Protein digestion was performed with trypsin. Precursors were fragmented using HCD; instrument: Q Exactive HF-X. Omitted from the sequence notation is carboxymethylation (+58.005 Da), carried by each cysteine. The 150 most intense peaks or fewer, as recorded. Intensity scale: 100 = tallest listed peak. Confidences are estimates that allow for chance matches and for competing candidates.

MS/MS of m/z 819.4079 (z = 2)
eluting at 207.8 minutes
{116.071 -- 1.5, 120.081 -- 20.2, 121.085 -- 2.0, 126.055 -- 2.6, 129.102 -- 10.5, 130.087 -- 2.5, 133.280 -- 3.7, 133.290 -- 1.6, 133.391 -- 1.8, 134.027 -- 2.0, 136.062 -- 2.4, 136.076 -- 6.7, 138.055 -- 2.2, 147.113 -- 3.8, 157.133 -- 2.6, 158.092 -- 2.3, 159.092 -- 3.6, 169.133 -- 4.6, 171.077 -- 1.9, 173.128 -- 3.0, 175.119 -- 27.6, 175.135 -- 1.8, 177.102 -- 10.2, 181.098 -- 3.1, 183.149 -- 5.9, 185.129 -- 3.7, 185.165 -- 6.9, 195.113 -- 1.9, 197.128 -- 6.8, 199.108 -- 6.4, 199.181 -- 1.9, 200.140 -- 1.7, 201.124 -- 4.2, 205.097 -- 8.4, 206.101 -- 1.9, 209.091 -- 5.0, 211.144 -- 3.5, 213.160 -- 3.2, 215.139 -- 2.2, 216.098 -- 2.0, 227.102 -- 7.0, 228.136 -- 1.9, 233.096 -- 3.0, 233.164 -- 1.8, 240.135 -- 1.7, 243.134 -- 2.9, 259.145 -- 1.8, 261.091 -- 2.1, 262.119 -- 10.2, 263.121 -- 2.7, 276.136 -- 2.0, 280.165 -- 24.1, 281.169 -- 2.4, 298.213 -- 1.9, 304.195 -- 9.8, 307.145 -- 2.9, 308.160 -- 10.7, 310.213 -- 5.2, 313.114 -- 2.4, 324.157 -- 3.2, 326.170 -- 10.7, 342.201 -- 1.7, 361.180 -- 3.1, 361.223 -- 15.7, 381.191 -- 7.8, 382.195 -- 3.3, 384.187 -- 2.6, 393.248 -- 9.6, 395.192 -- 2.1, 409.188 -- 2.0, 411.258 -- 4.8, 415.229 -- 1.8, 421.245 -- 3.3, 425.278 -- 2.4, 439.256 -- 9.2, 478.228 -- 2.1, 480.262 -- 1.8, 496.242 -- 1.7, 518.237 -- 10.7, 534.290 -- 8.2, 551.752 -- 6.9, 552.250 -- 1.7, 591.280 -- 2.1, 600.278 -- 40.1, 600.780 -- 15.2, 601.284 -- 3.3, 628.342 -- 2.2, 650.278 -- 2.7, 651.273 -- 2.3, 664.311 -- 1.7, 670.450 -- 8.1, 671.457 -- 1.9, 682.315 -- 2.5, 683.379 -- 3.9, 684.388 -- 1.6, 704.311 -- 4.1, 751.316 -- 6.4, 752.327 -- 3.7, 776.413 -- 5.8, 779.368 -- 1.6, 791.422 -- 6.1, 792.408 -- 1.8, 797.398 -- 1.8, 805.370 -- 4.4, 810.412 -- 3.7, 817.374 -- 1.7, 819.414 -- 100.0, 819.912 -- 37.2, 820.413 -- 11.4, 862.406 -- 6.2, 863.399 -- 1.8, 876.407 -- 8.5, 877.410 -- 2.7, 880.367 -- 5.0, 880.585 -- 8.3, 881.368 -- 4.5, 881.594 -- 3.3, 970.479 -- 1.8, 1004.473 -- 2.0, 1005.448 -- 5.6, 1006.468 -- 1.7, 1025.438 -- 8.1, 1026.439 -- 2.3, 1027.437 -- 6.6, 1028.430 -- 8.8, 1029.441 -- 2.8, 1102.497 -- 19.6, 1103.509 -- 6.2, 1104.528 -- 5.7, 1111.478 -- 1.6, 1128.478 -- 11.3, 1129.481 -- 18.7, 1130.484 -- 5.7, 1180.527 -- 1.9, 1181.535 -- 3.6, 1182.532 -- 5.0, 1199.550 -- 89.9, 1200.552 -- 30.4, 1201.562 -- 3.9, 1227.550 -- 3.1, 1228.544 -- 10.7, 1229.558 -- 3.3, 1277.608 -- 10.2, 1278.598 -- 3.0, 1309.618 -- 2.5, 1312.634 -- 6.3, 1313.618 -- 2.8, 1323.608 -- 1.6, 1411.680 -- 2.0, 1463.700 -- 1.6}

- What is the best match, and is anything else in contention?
  EPVLPPEATWPMDR (prob. 0.90)

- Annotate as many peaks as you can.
  175.119	y1+
518.237	y4+
704.311	y5+
805.370	y6+
876.407	y7+
1005.448	y8+
1102.497	y9+
551.752	y9++
1199.550	y10+
600.278	y10++
1312.634	y11+
227.102	b2+
326.170	b3+
439.256	b4+
158.092	y1-NH3+
1181.535	y10-H2O+
1182.532	y10-NH3+
209.091	b2-H2O+
308.160	b3-H2O+
421.245	b4-H2O+
199.108	a2+
411.258	a4+
169.133	int. PV-CO
183.149	int. LP-CO
185.165	int. VL-CO
195.113	int. PP
197.128	int. PV
211.144	int. LP
213.160	int. VL
310.213	int. PVL
324.157	int. PPE
395.192	int. PPEA
496.242	int. PPEAT
682.315	int. PPEATW
159.092	Imm-W
552.250	y9++ isotope
600.780	y10++ isotope
601.284	y10++ 2nd isotope
877.410	y7+ isotope
1103.509	y9+ isotope
1200.552	y10+ isotope
1201.562	y10+ 2nd isotope
Likely also present: GFGFVTFETSSDADR (2+), giving b2+ 205.097, b3+ 262.119, y3+ 361.180, b4+ 409.188, y6+ 650.278, y7+ 751.316, y8+ 880.367, y9+ 1027.437, y10+ 1128.478, y11+ 1227.550